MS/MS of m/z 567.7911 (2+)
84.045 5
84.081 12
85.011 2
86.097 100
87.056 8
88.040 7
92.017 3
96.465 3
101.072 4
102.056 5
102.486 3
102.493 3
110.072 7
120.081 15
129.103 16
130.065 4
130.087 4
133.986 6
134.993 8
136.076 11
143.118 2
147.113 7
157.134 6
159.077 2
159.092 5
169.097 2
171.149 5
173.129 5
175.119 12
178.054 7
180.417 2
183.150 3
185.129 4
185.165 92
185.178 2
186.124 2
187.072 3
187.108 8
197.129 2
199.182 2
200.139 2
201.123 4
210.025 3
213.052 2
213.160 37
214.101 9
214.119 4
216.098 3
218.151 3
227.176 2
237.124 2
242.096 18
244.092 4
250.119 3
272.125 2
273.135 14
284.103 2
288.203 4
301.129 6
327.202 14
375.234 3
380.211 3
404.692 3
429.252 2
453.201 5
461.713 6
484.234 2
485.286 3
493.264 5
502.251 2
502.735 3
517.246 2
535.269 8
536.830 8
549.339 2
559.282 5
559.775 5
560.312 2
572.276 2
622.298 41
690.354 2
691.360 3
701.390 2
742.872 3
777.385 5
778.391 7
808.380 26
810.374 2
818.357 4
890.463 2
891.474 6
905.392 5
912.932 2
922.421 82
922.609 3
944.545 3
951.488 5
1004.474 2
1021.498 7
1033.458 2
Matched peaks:
y1 175.12
y2 288.20
y3 375.23
y4 535.27
y5 622.30
y6 808.38
y6++ 404.69
y7 922.42
y7++ 461.71
y8 1021.50
b2 213.16
b3 327.20
y7-NH3 905.39
y7-NH3++ 453.20
y8-NH3++ 502.74
a2 185.17
parent-NH3++ 559.28
internal-SL-CO 173.13
internal-VN-CO 186.12
internal-SL 201.12
internal-VN 214.12
internal-NW-CO 273.14
internal-NW 301.13
L/I immonium 86.10
N immonium 87.06
W immonium 159.09
Putative IDs:
  LVNWSC(cam)SLR | 0.99
Mods: carbamidomethylation on C6 | Theoretical neutral mass: 1133.5652 Da | Error: +2.2 ppm | Intensity explained: 61% | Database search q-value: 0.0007 | Source protein: Cap-specific mRNA (nucleoside-2'-O-)-methyltransferase 2 (WBGene00118197, A0A2A6BF34) | Precursor neutral mass: 1133.568 Da | Order not fixed by the main ion series: none

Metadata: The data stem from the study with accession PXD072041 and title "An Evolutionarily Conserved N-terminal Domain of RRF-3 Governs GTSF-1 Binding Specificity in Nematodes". Species listed for the study: Caenorhabditis briggsae and Pristionchus pacificus. Gravid adult lysate immunoprecipitation; short SDS-PAGE run, in-gel trypsin digestion, StageTip desalting; nano-LC C18 94 min gradient on Q Exactive Plus, top 10 data-dependent acquisition, label-free quantification with MaxQuant. Peptides were produced with trypsin as the protease. The mass spectrometer used was Q Exactive Plus, with HCD as the fragmentation method.